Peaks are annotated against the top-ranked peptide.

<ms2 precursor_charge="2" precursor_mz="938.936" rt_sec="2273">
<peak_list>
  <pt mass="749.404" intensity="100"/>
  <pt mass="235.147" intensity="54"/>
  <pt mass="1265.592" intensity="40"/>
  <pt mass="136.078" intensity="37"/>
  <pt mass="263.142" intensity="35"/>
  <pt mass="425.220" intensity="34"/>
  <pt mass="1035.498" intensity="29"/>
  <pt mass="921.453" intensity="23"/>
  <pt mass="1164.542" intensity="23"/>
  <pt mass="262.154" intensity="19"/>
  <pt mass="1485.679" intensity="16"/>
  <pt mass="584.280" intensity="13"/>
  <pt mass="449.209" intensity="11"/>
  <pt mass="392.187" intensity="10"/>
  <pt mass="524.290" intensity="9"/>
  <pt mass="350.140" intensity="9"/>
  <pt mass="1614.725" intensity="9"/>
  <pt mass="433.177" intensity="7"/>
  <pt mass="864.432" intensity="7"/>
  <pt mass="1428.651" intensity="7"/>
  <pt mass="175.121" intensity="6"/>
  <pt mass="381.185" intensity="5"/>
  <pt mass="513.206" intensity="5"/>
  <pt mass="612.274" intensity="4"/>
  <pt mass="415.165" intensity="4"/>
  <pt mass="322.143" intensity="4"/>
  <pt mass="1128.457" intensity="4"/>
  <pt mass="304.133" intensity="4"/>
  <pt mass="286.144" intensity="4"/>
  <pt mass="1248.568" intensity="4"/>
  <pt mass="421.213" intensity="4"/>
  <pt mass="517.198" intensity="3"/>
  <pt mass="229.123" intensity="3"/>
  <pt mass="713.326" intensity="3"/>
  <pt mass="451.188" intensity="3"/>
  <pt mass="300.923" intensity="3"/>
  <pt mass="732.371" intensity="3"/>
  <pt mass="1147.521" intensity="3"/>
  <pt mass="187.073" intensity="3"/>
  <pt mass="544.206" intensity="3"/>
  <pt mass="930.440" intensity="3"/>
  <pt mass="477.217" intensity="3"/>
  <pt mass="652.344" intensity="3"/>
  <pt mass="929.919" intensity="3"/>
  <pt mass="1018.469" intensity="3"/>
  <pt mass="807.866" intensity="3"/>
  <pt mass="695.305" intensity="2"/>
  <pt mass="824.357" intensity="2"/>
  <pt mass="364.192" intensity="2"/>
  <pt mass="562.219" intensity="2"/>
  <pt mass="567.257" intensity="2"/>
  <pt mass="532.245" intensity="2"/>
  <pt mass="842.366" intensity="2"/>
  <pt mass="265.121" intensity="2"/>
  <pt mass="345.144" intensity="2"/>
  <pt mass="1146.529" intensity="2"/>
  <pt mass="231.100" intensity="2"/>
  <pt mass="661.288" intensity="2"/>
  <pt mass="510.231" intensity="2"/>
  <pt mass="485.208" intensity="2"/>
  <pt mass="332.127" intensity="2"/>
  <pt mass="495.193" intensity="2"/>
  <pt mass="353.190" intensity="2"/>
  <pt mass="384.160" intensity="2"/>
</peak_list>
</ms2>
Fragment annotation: 136.078 -> immonium Y | 175.121 -> y1 | 187.073 -> internal-EG | 229.123 -> internal-VE | 231.100 -> internal-TE | 235.147 -> a2 | 262.154 -> y2 | 263.142 -> b2 | 265.121 -> internal-YT | 286.144 -> internal-VEG | 304.133 -> internal-GYT-H2O | 322.143 -> internal-GYT | 332.127 -> internal-EGY-H2O | 345.144 -> internal-TEN | 350.140 -> internal-EGY | 364.192 -> a3 | 392.187 -> b3 | 421.213 -> a4 | 425.220 -> y3 | 449.209 -> b4 | 451.188 -> internal-EGYT | 524.290 -> y4 | 584.280 -> a5 | 612.274 -> b5 | 652.344 -> y5 | 713.326 -> b6 | 732.371 -> y6-NH3 | 749.404 -> y6 | 807.866 -> y14++ | 824.357 -> b7-H2O | 842.366 -> b7 | 864.432 -> y7 | 921.453 -> y8 | 929.919 -> precursor-H2O++ | 1018.469 -> y9-NH3 | 1035.498 -> y9 | 1128.457 -> b10 | 1146.529 -> y10-H2O | 1147.521 -> y10-NH3 | 1164.542 -> y10 | 1248.568 -> y11-NH3 | 1265.592 -> y11 | 1428.651 -> y12 | 1485.679 -> y13 | 1614.725 -> y14
Rank 1: YVEGYTENGDPQVYSR
Probability: 0.99
Could also be: n/a
Modified residues: none; Monoisotopic mass: 1875.8275 Da; Share of listed intensity explained: 91%; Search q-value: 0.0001; Protein: Tagatose 1,6-diphosphate aldolase (lacD, A0AAW9JLI2); Protein positions: 218-233; Taxon: Carnobacterium maltaromaticum; Precursor neutral mass: 1875.857 Da; Order not fixed by the main ion series: Y1-V2

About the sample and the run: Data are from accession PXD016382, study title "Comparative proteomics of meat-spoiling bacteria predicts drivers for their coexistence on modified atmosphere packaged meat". Digestion: trypsin. Data were collected with HCD fragmentation on Q Exactive HF-X.